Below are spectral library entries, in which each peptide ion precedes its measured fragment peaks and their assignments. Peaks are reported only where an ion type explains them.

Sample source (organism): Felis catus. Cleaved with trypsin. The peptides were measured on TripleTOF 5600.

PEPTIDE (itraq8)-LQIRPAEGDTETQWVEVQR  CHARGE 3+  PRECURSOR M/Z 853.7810
[159.09,83][imm. W]  [175.12,72][y_1]  [286.15,25][y_2-NH3]  [402.24,48][y_3]  [418.29,73][b_1]
[531.28,41][y_4]  [546.35,46][b_2]  [630.37,32][y_5]  [659.43,31][b_3]  [798.51,33][b_4-NH3]
[816.44,100][y_6]  [944.48,24][y_7]  [1275.65,83][y_10]  [1284.71,63][b_9]
Posterior probability: 99%

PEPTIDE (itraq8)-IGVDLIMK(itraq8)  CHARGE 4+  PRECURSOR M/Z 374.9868
[104.05,19][imm. M]  [305.21,27][intact tag]  [390.30,15][a_1]  [418.29,56][b_1]  [451.31,89][y_1]
[475.31,52][b_2]  [574.39,9][b_3]  [582.36,27][y_2]  [689.41,100][b_4]
Posterior probability: 99%